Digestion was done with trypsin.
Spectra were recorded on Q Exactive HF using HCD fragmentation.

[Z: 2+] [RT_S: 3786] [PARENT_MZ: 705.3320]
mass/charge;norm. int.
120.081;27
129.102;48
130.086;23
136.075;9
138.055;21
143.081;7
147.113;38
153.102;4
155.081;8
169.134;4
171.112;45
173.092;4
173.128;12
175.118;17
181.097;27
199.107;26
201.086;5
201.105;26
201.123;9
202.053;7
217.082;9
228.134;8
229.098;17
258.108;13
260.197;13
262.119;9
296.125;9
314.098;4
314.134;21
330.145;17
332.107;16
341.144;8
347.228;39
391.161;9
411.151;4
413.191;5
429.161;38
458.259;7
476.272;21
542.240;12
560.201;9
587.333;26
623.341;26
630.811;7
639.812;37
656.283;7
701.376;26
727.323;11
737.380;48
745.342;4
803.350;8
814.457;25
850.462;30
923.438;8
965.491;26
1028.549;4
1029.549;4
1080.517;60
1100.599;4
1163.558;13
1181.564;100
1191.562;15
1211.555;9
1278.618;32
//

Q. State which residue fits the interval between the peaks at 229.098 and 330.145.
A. The match is threonine (T): gap 101.047, residue mass 101.048.

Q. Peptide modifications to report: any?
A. None to report.

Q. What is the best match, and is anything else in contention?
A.
  MPTDDINFESLK, 0.99

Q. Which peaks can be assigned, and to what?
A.
y1+ 147.113
y2+ 260.197
y3+ 347.228
y4+ 476.272
y5+ 623.341
y6+ 737.380
y7+ 850.462
y8+ 965.491
y9+ 1080.517
y10+ 1181.564
y11+ 1278.618
y11++ 639.812
b2+ 229.098
b3+ 330.145
b5+ 560.201
y1-H2O+ 129.102
y1-NH3+ 130.086
y4-H2O+ 458.259
y10-H2O+ 1163.558
y11-H2O++ 630.811
a2+ 201.105
internal PT-CO 171.112
internal SL-CO 173.128
internal PT-H2O 181.097
internal PT 199.107
internal SL 201.123
internal TD 217.082
internal IN 228.134
internal NF 262.119
internal PTD-H2O 296.125
internal TDD-H2O 314.098
internal PTD 314.134
internal TDD 332.107
internal NFE 391.161
internal PTDD 429.161
internal PTDDI 542.240
internal PTDDIN 656.283
immonium F 120.081

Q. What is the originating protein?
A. Protein disulfide-isomerase-like protein of the testis (Pdilt, Q9DAN1), residues 346 to 357.